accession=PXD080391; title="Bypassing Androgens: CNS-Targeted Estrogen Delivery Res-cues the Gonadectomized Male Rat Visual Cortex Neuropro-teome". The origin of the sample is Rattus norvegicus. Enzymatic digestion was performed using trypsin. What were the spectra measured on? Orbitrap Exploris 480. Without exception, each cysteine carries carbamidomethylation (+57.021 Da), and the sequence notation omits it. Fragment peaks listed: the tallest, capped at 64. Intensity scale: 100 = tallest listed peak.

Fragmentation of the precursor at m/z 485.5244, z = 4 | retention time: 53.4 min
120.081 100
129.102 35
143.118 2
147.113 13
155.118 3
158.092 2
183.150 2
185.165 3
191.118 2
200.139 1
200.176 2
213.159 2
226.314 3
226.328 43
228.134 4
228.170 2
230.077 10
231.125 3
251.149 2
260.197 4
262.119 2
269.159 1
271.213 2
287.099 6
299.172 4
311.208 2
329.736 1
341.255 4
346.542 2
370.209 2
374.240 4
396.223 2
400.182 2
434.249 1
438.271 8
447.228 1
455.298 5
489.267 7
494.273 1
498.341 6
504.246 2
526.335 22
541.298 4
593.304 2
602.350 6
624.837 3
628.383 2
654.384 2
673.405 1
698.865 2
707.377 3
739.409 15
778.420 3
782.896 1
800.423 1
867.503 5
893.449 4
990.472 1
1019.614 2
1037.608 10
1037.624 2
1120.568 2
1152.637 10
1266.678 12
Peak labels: F immonium = 120.081; y1-H2O = 129.102; y1 = 147.113; int VI-CO = 185.165; int IN-CO = 200.139; a2 = 200.176; int VI = 213.159; int IN = 228.134; b2 = 228.170; int ND = 230.077; int HL = 251.149; y2 = 260.197; int FN = 262.119; int NDG = 287.099; int INA = 299.172; b3 = 341.255; y9+++ = 346.542; y6++ = 370.209; y3 = 374.240; int NDGL = 400.182; b4-NH3 = 438.271; b4 = 455.298; y4 = 489.267; int KHLD = 494.273; a5 = 498.341; b5 = 526.335; y5 = 602.350; y11-H2O++ = 624.837; b6 = 673.405; y12-NH3++ = 698.865; y12++ = 707.377; y6 = 739.409; y7 = 867.503; y9 = 1037.608; y10 = 1152.637; y11 = 1266.678
Proposed peptides: {"KVINAFNDGLKHLDNLK": 0.99}
Modifications: none
Calculated monoisotopic mass: 1938.0687 Da
Precursor error: -0.1 ppm
Intensity explained: 76%
Bonds covered: 14 of 16